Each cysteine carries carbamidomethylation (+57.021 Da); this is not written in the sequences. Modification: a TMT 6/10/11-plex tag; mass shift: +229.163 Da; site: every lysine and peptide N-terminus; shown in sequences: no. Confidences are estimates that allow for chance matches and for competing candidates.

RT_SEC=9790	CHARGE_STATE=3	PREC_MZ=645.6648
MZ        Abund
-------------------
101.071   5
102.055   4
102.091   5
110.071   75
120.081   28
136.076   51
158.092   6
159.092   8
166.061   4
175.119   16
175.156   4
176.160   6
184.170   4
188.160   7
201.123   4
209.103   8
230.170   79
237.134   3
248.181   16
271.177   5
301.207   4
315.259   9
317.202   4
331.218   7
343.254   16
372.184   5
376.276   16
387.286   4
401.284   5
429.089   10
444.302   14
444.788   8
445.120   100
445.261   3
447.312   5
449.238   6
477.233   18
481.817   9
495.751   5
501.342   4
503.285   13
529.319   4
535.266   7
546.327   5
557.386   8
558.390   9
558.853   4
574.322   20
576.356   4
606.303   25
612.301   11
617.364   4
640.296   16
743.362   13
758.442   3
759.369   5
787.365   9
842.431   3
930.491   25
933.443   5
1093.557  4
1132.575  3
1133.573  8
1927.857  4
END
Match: ICAALGDYVHACSLR (very strong)
Modified residues: only the fixed ones
Formula: C80[13C]4H136N23[15N]O24S2
Theoretical neutral mass: 1933.9705 Da
Cleavages seen: 10 of 14
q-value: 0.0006
Measured neutral mass: 1933.973 Da
Termini: one end was not made by the enzyme
Residues the ladder does not order: A4-L5, G6-D7, C12-L14
Fragment ions:
m/z 110.071: immonium H
m/z 136.076: immonium Y
m/z 158.092: y1-NH3
m/z 175.119: y1
m/z 230.170: whole tag
m/z 271.177: y2-NH3
m/z 315.259: a1
m/z 343.254: b1
m/z 372.184: y6++
m/z 503.285: b2
m/z 535.266: y4
m/z 546.327: a3
m/z 574.322: b3
m/z 606.303: y5
m/z 743.362: y6
m/z 758.442: b5
m/z 842.431: y7
m/z 930.491: b7
m/z 1093.557: b8

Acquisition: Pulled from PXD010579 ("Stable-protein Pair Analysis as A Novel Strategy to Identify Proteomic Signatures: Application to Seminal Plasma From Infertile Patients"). Sample source (organism): Homo sapiens. The sample: material: seminal plasma. The proteins were cleaved with trypsin. Recorded with HCD fragmentation (instrument: LTQ Orbitrap Velos).